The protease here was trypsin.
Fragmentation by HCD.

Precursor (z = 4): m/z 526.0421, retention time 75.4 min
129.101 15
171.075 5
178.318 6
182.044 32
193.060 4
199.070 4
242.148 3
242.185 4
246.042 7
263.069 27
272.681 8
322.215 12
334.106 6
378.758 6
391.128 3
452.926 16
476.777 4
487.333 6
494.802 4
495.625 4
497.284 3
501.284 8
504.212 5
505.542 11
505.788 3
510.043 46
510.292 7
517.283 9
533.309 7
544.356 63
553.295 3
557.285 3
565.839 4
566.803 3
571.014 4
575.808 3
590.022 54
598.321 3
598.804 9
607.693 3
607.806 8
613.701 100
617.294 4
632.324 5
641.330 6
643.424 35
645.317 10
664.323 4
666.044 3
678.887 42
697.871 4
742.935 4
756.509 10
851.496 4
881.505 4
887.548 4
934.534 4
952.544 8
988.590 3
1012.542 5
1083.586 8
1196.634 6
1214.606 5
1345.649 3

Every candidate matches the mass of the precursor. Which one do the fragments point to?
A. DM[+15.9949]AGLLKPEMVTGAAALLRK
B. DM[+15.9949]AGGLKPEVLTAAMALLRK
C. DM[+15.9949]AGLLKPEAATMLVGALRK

C: DM[+15.9949]AGLLKPEAATMLVGALRK. Matched b and y ions by option: 13 for A, 6 for B and 27 for C.

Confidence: confident, 99%
Peaks accounted for:
129.101: y1-H2O
199.070: b2-CH4SO
242.148: internal AGL
242.185: internal LK
263.069: b2
272.681: y5^2+
322.215: y6^2+
334.106: b3
378.758: y7^2+
391.128: b4
452.926: y13^3+
487.333: y4
494.802: y9^2+
495.625: y14^3+
497.284: y19^4+
504.212: b5
510.043: precursor-CH4SO^4+
510.292: precursor-CH4SO^4+ iso1
544.356: y5
553.295: b6-CH4SO
557.285: b11^2+
565.839: y11^2+
571.014: y16^3+
590.022: y17^3+
598.804: b12-H2O^2+
607.806: b12^2+
613.701: y18^3+
617.294: b6
643.424: y6
664.323: b13-H2O^2+
678.887: y13^2+
742.935: y14^2+
756.509: y7
887.548: y8
988.590: y9
1214.606: b12
1345.649: b13